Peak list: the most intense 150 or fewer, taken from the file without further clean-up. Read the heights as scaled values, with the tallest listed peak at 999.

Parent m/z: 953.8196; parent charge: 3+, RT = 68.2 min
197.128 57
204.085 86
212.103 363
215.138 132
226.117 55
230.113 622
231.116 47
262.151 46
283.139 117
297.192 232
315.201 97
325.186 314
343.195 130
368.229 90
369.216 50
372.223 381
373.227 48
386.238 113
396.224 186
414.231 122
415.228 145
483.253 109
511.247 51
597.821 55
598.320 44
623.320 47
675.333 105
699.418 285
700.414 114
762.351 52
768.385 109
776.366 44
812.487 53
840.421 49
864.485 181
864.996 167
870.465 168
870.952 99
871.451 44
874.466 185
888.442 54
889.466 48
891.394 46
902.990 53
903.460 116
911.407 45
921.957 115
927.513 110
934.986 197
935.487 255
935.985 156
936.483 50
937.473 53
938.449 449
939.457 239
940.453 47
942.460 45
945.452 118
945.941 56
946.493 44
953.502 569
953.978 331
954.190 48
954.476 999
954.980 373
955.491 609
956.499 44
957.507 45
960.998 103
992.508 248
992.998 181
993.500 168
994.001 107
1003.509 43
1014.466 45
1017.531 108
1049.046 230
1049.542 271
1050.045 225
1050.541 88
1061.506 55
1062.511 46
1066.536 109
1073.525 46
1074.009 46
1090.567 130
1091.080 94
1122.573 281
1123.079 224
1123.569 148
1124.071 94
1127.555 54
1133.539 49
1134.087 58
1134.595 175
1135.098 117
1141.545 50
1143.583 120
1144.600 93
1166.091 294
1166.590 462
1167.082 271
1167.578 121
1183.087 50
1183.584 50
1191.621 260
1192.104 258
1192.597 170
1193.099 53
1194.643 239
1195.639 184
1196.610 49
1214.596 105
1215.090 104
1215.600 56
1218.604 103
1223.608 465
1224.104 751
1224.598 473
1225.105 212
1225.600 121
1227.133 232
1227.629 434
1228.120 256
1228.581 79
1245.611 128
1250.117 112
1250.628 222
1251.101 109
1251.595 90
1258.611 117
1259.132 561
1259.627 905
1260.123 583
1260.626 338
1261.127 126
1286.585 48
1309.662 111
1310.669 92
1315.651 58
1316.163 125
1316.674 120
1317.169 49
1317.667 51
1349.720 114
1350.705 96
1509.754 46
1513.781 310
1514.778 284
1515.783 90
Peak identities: 372.223 y(3), 938.449 y(8), 1066.536 y(9), 1194.643 y(10), 597.821 y(10)++, 1309.662 y(11), 870.465 y(15)++, 934.986 y(16)++, 992.508 y(17)++, 1049.046 y(18)++, 1122.573 y(19)++, 1166.091 y(20)++, 1223.608 y(21)++, 1259.132 y(22)++, 1315.651 y(23)++, 230.113 b(3), 343.195 b(4), 414.231 b(5), 483.253 y(4)-NH3, 902.990 y(16)-CH4SO++, 1134.087 y(20)-CH4SO++, 1214.596 y(21)-H2O++, 1250.117 y(22)-H2O++, 1250.628 y(22)-NH3++, 212.103 b(3)-H2O, 325.186 b(4)-H2O, 396.224 b(5)-H2O, 511.247 b(6)-H2O, 888.442 b(17)-H2O++, 315.201 a(4), 386.238 a(5), 197.128 internal TL-H2O, 215.138 internal TL, 226.117 internal QP, 231.116 b(3) M+1, 373.227 y(3) M+1, 598.320 y(10)++ M+1, 935.487 y(16)++ M+1, 935.985 y(16)++ M+2, 936.483 y(16)++ M+3, 939.457 y(8) M+1, 940.453 y(8) M+2, 1049.542 y(18)++ M+1, 1050.045 y(18)++ M+2, 1050.541 y(18)++ M+3, 1123.079 y(19)++ M+1, 1166.590 y(20)++ M+1, 1167.082 y(20)++ M+2, 1167.578 y(20)++ M+3, 1195.639 y(10) M+1, 1215.090 y(21)-H2O++ M+1, 1215.600 y(21)-H2O++ M+2, 1224.104 y(21)++ M+1, 1224.598 y(21)++ M+2, 1225.105 y(21)++ M+3, 1259.627 y(22)++ M+1, 1260.123 y(22)++ M+2, 1260.626 y(22)++ M+3, 1310.669 y(11) M+1, 1316.163 y(23)++ M+1, 1316.674 y(23)++ M+2, 1317.169 y(23)++ M+3
Peptide call: GATLADSFLDEGFLLDKKPGM(ox)HQPQK
Match confidence: 98%
Calculated mass: 2858.4273 Da; Mass error: +3.4 ppm; Explained intensity: 53%; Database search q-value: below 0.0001; Protein: T-complex protein 1 subunit beta (A0A7M7LNN9); Species: Nasonia vitripennis

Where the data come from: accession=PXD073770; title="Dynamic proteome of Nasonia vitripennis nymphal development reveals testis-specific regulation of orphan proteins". The sample was sourced from Nasonia vitripennis. Protein digestion was performed with trypsin. The mass spectrometer was Q Exactive HF.